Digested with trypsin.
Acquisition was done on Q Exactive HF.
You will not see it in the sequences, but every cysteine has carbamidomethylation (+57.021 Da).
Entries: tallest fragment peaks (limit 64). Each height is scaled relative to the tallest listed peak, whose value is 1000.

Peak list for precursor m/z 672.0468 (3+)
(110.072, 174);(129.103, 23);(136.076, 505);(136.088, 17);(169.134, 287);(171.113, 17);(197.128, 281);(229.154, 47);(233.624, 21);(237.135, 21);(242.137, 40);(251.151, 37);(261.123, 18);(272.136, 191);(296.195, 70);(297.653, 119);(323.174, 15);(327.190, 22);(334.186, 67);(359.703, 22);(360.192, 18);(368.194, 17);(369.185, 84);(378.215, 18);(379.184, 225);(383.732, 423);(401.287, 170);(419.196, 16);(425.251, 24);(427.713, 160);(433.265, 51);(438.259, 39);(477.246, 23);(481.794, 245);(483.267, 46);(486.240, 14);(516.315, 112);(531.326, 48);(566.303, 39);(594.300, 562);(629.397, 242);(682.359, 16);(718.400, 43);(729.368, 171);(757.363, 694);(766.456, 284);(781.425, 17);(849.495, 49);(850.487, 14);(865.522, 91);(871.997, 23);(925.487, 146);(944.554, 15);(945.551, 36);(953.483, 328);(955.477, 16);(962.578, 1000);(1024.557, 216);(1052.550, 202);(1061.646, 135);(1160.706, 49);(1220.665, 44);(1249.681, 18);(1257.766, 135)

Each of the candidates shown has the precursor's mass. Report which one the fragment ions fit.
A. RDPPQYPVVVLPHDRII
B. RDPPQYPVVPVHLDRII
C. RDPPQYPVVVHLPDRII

Answer: B

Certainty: 99%
Interpreted peaks: y8 at 962.578 | b6 at 757.363 | b5 at 594.300 | imm Y at 136.076 | y6++ at 383.732 | b8 at 953.483 | int. PV-CO at 169.134 | y6 at 766.456 | int. PV at 197.128 | y8++ at 481.794 | y5 at 629.397 | b6++ at 379.184 | a9 at 1024.557 | b9 at 1052.550 | b2 at 272.136 | imm H at 110.072 | a6 at 729.368 | y3 at 401.287 | b7++ at 427.713 | a8 at 925.487 | y11 at 1257.766 | y9 at 1061.646 | b5++ at 297.653 | y4 at 516.315 | y7 at 865.522 | b3 at 369.185 | int. PVV at 296.195 | int. PVH at 334.186 | y7++ at 433.265 | y10 at 1160.706 | y9++ at 531.326 | int. PVHLDR at 718.400 | b10-H2O++ at 566.303 | int. HL at 251.151 | y8-NH3 at 945.551 | b8++ at 477.246 | y15++ at 871.997 | int. VH at 237.135 | b4++ at 233.624 | int. YPV at 360.192 | int. YP at 261.123 | b7-NH3++ at 419.196 | int. PPQYPV at 682.359